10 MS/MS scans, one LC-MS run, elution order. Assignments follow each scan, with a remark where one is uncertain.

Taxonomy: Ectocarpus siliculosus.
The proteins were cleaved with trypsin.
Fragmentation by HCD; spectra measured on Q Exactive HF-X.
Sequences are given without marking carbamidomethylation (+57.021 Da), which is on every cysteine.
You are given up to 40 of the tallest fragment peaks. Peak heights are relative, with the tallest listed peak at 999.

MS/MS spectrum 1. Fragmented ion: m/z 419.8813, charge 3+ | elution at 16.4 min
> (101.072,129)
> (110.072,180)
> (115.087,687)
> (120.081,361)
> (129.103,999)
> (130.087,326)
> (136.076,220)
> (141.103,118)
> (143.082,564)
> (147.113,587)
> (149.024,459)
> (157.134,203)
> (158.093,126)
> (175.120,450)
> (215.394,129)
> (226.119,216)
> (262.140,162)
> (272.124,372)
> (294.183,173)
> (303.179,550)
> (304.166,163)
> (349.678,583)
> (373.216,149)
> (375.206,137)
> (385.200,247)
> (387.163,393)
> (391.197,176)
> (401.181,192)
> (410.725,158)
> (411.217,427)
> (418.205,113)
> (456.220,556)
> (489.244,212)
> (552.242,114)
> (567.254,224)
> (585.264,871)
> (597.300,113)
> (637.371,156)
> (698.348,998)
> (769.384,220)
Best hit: ANRPTTQADQR
Match confidence: probable
Monoisotopic mass: 1256.6222 Da
Mass error: -0.1 ppm
Explained intensity: 17%
Labelled peaks:
| m/z | ion |
|---|---|
| 175.120 | y1 +R |
| 303.179 | y2 +Q |
| 418.205 | y3 +D |
| 489.244 | y4 +A |
| 385.200 | b7++ |
| 401.181 | y3-NH3 |
| 262.140 | b5-NH3++ |
| 158.093 | a2 |
| 101.072 | immonium Q |
Probably mixed in: AALEGHDK, charge 2, m/z 420.71; its peaks: b2 143.082, y1 147.113, y4 456.220, y5 585.264, y6 698.348, y7 769.384

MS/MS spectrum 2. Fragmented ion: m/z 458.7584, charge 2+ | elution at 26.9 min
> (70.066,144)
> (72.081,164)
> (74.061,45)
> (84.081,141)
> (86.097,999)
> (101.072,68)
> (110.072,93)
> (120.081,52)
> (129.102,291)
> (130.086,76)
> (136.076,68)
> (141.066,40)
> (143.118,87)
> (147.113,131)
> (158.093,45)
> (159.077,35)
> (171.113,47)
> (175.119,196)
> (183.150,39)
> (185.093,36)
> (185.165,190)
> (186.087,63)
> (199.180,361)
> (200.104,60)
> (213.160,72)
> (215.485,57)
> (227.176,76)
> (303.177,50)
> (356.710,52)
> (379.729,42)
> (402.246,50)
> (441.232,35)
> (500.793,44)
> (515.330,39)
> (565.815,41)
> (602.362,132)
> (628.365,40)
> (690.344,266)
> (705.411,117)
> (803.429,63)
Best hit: ILGTDQAAK
Match confidence: probable
Monoisotopic mass: 915.5025 Da
Mass error: -0.3 ppm
Explained intensity: 60%
Labelled peaks:
| m/z | ion |
|---|---|
| 147.113 | y1 +K |
| 690.344 | y7 |
| 803.429 | y8 +L |
| 227.176 | b2 +IL |
| 129.102 | y1-H2O |
| 130.086 | y1-NH3 |
| 199.180 | a2 |
| 141.066 | internal-GT-H2O |
| 143.118 | internal-LG-CO |
| 159.077 | internal-GT |
| 171.113 | internal-LG |
| 200.104 | internal-QA |
| 74.061 | immonium T |
| 84.081 | immonium K-NH3 |
| 86.097 | immonium L/I |
| 101.072 | immonium Q |

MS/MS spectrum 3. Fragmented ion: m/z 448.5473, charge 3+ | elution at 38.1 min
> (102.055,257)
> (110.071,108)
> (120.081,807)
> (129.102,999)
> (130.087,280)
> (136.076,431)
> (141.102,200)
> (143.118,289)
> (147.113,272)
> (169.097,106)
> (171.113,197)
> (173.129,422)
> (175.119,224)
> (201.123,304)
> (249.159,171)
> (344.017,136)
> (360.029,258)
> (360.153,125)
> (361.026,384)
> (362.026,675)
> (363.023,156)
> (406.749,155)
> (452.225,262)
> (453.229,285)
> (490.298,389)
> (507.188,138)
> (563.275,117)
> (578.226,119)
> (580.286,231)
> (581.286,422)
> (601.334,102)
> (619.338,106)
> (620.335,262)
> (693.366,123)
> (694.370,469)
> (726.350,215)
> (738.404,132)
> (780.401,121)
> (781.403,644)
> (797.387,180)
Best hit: APFDM[Oxidation]FEGGTKK
Match confidence: probable
Monoisotopic mass: 1342.6227 Da
Mass error: -2.0 ppm
Explained intensity: 35%
Labelled peaks:
| m/z | ion |
|---|---|
| 147.113 | y1 +K |
| 490.298 | y5 |
| 619.338 | y6 +E |
| 169.097 | b2 +AP |
| 578.226 | b5 +FDM[Oxidation] |
| 129.102 | y1-H2O |
| 130.087 | y1-NH3 |
| 601.334 | y6-H2O |
| 141.102 | a2 |
| 360.153 | internal-PFD |
| 507.188 | internal-PFDM[Oxidation] |
| 102.055 | immonium E |
| 120.081 | immonium F |

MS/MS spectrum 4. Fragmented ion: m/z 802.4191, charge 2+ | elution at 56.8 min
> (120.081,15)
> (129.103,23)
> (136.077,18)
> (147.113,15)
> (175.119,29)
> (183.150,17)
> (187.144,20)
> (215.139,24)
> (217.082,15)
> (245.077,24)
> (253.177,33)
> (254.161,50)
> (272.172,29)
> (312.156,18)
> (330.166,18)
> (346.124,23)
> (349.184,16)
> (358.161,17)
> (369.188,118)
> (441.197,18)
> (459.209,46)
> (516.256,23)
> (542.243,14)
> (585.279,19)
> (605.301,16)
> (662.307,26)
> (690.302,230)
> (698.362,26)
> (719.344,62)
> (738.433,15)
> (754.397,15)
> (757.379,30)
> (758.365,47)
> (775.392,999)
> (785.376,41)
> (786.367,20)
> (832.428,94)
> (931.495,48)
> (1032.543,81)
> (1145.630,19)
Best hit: LTDELTVLNQQSSR
Match confidence: secure
Monoisotopic mass: 1602.8213 Da
Mass error: +1.5 ppm
Explained intensity: 23%
Labelled peaks:
| m/z | ion |
|---|---|
| 175.119 | y1 +R |
| 349.184 | y3 +SS |
| 605.301 | y5 +QQ |
| 719.344 | y6 +N |
| 832.428 | y7 +L |
| 931.495 | y8 +V |
| 1032.543 | y9 +T |
| 1145.630 | y10 +L |
| 215.139 | b2 +LT |
| 330.166 | b3 +D |
| 459.209 | b4 +E |
| 312.156 | b3-H2O |
| 441.197 | b4-H2O |
| 754.397 | b7-H2O |
| 187.144 | a2 |
| 346.124 | internal-TDE |
| 358.161 | internal-DEL |

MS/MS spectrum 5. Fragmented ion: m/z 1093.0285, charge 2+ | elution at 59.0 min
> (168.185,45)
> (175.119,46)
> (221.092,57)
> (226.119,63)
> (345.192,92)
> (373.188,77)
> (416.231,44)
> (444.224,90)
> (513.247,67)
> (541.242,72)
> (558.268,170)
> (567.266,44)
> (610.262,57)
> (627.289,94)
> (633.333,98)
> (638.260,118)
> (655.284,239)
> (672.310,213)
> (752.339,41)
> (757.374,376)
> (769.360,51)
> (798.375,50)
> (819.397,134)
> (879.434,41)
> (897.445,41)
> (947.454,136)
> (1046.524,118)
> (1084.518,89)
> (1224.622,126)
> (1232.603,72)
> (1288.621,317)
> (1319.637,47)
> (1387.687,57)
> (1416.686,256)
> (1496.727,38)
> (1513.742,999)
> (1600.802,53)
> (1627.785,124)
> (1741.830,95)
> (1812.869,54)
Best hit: GDGAGAGVAAAVPGEAVM[Oxidation]GEGLGAGK
Match confidence: uncertain
Labelled peaks:
| m/z | ion |
|---|---|
| 1288.621 | y14 |
| 1387.687 | y15 +V |
| 1600.802 | y18 +AAA |
| 798.375 | b11 |
| 897.445 | b12 +V |
| 1224.622 | y14-CH4SO |
| 879.434 | b12-H2O |
| 1084.518 | prec-NH3++ |

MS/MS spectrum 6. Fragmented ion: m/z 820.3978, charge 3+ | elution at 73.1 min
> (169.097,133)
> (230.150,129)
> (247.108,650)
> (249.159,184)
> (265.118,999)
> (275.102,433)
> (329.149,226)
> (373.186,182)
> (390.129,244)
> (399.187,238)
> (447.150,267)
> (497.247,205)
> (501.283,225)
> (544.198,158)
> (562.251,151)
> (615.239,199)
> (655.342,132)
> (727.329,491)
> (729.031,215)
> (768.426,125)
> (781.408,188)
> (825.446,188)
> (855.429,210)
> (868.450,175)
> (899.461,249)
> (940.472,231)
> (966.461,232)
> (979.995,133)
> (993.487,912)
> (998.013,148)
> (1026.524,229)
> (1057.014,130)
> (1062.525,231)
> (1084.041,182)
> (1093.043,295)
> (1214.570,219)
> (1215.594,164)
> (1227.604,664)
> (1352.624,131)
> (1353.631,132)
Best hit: EYDGPAEQTKLPFQKPVSDYF
Match confidence: probable
Monoisotopic mass: 2458.1693 Da
Mass error: +0.9 ppm
Explained intensity: 59%
Labelled peaks:
| m/z | ion |
|---|---|
| 329.149 | y2 +YF |
| 727.329 | y6 |
| 855.429 | y7 +K |
| 1227.604 | y10 +PFQ |
| 998.013 | y17++ |
| 1026.524 | y18++ +G |
| 1084.041 | y19++ +D |
| 966.461 | y8-NH3 |
| 275.102 | b2-H2O |
| 390.129 | b3-H2O |
| 447.150 | b4-H2O |
| 544.198 | b5-H2O |
| 615.239 | b6-H2O |
| 1214.570 | b11-H2O |
| 1057.014 | b19-H2O++ |
| 265.118 | a2 |
| 169.097 | internal-PA |
| 230.150 | internal-TK |
| 373.186 | internal-PFQ |
| 399.187 | internal-PVSD |
| 501.283 | internal-PFQK |
| 562.251 | internal-PVSDY |
| 655.342 | internal-PAEQTK |

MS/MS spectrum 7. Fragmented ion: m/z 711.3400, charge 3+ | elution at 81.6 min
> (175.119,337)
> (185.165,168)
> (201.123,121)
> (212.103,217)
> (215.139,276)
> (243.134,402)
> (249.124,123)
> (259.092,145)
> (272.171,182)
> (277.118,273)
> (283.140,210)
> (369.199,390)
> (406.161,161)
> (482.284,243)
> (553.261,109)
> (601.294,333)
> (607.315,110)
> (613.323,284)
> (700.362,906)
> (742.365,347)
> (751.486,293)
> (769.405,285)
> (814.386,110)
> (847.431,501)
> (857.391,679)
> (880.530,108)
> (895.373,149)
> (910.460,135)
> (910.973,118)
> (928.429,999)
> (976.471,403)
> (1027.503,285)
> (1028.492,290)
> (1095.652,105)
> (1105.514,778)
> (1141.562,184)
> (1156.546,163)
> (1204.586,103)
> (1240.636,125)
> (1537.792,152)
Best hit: DRDTIVFEEVADEMIGHR
Match confidence: secure
Monoisotopic mass: 2131.0004 Da
Mass error: -1.1 ppm
Explained intensity: 70%
Labelled peaks:
| m/z | ion |
|---|---|
| 175.119 | y1 +R |
| 369.199 | y3 +GH |
| 482.284 | y4 +I |
| 613.323 | y5 +M |
| 742.365 | y6 +E |
| 857.391 | y7 +D |
| 928.429 | y8 +A |
| 1027.503 | y9 +V |
| 1156.546 | y10 +E |
| 601.294 | b5 |
| 700.362 | b6 +V |
| 847.431 | b7 +F |
| 976.471 | b8 +E |
| 1105.514 | b9 +E |
| 553.261 | b9++ |
| 1204.586 | b10 +V |
| 814.386 | y14-NH3++ |
| 215.139 | internal-TI |
| 249.124 | internal-FE-CO |
| 259.092 | internal-EE |
| 277.118 | internal-FE |
| 406.161 | internal-FEE |

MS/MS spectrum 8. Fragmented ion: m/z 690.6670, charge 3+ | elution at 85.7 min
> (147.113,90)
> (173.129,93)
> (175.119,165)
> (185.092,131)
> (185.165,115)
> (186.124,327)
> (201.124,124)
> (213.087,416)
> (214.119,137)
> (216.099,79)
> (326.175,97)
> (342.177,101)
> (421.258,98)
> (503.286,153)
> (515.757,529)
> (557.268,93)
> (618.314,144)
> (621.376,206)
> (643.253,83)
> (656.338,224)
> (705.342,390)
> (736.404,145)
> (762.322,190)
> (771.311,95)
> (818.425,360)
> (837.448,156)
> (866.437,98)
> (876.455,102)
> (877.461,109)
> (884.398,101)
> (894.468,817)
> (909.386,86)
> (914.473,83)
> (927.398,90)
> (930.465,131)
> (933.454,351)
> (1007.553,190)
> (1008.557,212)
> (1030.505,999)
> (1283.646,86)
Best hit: VTQGCFSFLPDLSDDQIK
Match confidence: secure
Monoisotopic mass: 2068.9776 Da
Mass error: +0.8 ppm
Explained intensity: 51%
Labelled peaks:
| m/z | ion |
|---|---|
| 147.113 | y1 +K |
| 503.286 | y4 +DQI |
| 618.314 | y5 +D |
| 705.342 | y6 +S |
| 818.425 | y7 +L |
| 933.454 | y8 +D |
| 1030.505 | y9 +P |
| 515.757 | y9++ |
| 201.124 | b2 +VT |
| 927.398 | b8 |
| 762.322 | b7-H2O |
| 909.386 | b8-H2O |
| 173.129 | a2 |
| 185.092 | internal-PD-CO |
| 213.087 | internal-PD |

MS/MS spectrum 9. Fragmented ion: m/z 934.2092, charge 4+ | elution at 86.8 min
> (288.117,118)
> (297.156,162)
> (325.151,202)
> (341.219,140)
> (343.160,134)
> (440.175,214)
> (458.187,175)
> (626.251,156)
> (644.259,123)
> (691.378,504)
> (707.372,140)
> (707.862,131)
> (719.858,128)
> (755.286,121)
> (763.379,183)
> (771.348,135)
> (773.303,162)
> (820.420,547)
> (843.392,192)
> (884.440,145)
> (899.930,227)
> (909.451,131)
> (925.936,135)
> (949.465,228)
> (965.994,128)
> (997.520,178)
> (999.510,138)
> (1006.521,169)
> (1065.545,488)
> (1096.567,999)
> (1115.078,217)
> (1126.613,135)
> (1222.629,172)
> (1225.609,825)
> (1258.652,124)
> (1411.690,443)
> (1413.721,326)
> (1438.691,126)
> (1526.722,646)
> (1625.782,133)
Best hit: TTNDPIELINDPDVEAVVICSPTDQHAGQIMAAAK
Match confidence: probable
Monoisotopic mass: 3732.7975 Da
Mass error: +2.7 ppm
Explained intensity: 16%
Labelled peaks:
| m/z | ion |
|---|---|
| 719.858 | y14++ |
| 763.379 | y15++ +S |
| 843.392 | y16++ +C |
| 899.930 | y17++ +I |
| 949.465 | y18++ +V |
| 771.348 | b7 |
| 884.440 | b8 +L |
| 997.520 | b9 +I |
| 1438.691 | b13 |

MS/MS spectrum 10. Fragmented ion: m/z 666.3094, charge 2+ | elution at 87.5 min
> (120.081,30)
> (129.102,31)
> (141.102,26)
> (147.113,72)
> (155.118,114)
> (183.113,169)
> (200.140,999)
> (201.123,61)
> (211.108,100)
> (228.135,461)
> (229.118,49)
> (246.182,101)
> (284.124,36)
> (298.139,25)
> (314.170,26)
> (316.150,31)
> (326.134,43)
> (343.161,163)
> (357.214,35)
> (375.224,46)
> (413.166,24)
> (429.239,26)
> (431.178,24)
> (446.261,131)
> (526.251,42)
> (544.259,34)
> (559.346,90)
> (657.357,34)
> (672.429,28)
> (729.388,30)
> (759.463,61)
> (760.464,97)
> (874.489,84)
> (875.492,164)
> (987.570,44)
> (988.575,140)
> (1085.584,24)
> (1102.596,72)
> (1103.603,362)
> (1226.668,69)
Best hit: [Gln->pyro-Glu]-QTFM[Oxidation]FSATFPR
Match confidence: uncertain
Labelled peaks:
| m/z | ion |
|---|---|
| 120.081 | immonium F |
Probably mixed in: NLDLDSIIAEVK, charge 2, m/z 665.37; its peaks: y1 147.113, b2 228.135, y2 246.182, b3 343.161, y3 375.224, y4 446.261, y5 559.346, y6 672.429, y7 759.463, y8 874.489, y9 987.570, y10 1102.596